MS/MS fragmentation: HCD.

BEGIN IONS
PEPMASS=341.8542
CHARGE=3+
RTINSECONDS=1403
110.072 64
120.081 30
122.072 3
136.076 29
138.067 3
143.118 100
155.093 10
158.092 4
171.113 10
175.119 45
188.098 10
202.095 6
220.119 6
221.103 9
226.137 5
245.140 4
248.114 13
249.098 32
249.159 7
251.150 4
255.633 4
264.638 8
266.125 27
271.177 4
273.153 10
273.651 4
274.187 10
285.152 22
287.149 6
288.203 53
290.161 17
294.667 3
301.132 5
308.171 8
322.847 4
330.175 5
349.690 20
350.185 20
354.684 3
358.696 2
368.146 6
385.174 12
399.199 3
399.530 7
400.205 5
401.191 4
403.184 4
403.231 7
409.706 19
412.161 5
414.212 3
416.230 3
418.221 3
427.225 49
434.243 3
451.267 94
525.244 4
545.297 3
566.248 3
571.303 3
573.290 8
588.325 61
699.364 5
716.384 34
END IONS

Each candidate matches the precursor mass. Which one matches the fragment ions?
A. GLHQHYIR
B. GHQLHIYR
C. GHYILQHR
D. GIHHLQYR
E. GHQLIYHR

A. Matched b and y fragment ions: 13 for A, 7 for B, 1 for C, 7 for D and 3 for E.

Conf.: 0.99
Fragment matches: 175.119 [y1+] | 288.203 [y2+] | 451.267 [y3+] | 226.137 [y3++] | 588.325 [y4+] | 294.667 [y4++] | 716.384 [y5+] | 358.696 [y5++] | 427.225 [y6++] | 285.152 [y6+++] | 322.847 [y7+++] | 171.113 [b2+] | 308.171 [b3+] | 573.290 [b5+] | 287.149 [b5++] | 158.092 [y1-NH3+] | 271.177 [y2-NH3+] | 434.243 [y3-NH3+] | 571.303 [y4-NH3+] | 699.364 [y5-NH3+] | 350.185 [y5-NH3++] | 290.161 [b3-H2O+] | 418.221 [b4-H2O+] | 143.118 [a2+] | 545.297 [a5+] | 251.150 [int. LH] | 266.125 [int. HQ] | 301.132 [int. HY] | 403.184 [int. HQH] | 414.212 [int. HYI] | 566.248 [int. HQHY] | 110.072 [imm H] | 136.076 [imm Y]